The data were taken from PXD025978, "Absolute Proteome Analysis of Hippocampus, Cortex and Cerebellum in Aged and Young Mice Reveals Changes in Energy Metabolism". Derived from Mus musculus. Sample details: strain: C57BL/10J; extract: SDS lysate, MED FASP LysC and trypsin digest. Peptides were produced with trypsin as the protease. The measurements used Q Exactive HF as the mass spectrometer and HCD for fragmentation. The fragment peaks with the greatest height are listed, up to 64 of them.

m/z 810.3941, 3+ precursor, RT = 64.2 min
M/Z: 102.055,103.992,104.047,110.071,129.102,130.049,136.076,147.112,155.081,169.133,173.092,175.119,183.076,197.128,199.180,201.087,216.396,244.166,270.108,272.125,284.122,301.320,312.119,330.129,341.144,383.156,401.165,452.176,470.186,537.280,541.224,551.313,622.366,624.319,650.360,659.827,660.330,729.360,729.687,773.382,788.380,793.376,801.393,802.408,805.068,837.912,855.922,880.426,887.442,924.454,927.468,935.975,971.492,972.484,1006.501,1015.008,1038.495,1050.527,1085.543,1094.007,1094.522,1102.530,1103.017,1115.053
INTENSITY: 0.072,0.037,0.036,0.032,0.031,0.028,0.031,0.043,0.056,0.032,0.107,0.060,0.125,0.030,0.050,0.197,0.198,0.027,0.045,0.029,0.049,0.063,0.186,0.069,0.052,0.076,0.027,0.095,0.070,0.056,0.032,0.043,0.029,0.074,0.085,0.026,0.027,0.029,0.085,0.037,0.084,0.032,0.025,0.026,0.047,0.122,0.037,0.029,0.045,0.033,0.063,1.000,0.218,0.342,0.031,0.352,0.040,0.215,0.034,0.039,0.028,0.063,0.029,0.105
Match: EAEASAPVVQEESSINRAAWER 0.90
Monoisotopic mass: 2428.1619 Da | Explained intensity: 62% | Cleavages seen: 10 of 21 | Protein: PHD finger protein 24 (Phf24, Q80TL4) | Species: Mus musculus | Observed mass: 2428.160 Da
Peak identities: 102.055 a1; 169.133 int. PV-CO; 173.092 a2; 175.119 y1; 183.076 b2-H2O; 197.128 int. PV; 201.087 b2; 272.125 int. AEA; 312.119 b3-H2O; 330.129 b3; 383.156 b4-H2O; 401.165 b4; 470.186 b5-H2O; 541.224 b6-H2O; 659.827 y11^2; 660.330 y11^2+i; 788.380 y13^2; 837.912 y14^2; 887.442 y15^2; 927.468 y16-NH3^2; 935.975 y16^2; 971.492 y17^2; 1006.501 y18-NH3^2; 1015.008 y18^2; 1050.527 y19^2; 1085.543 y9-NH3; 1115.053 y20^2